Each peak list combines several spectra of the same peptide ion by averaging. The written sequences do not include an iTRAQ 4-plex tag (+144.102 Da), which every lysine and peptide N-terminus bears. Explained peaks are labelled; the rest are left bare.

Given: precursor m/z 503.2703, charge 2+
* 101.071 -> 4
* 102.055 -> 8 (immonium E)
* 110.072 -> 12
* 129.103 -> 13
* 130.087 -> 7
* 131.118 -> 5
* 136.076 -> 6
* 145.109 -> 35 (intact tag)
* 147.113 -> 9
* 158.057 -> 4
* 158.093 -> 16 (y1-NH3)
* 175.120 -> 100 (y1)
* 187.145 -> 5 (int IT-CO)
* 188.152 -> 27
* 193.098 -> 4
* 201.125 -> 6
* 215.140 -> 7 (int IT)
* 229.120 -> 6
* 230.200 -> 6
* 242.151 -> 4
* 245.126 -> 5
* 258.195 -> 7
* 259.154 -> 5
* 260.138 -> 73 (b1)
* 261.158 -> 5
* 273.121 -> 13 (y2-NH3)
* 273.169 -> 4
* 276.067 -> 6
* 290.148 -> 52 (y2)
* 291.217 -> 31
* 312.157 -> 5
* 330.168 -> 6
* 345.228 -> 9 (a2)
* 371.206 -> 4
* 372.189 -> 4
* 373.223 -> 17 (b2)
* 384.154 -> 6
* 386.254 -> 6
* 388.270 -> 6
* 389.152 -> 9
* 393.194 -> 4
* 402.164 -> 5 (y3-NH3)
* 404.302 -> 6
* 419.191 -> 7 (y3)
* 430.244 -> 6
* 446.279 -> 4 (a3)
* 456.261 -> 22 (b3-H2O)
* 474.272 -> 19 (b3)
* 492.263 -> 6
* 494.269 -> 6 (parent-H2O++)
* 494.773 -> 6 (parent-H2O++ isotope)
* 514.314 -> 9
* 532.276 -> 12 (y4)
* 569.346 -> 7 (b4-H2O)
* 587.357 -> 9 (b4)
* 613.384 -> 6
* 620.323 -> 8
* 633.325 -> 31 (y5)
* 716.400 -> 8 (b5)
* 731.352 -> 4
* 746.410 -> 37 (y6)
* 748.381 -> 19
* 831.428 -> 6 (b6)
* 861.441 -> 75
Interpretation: DITLEDR
Probability: 99%
Chemical formula: C39[13C]3H72N11[15N]O16
Matched intensity: 59%
Stretches of unproven order: none

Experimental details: Sampled organism(s): Plasmodium falciparum. For these spectra the fragmentation method was HCD.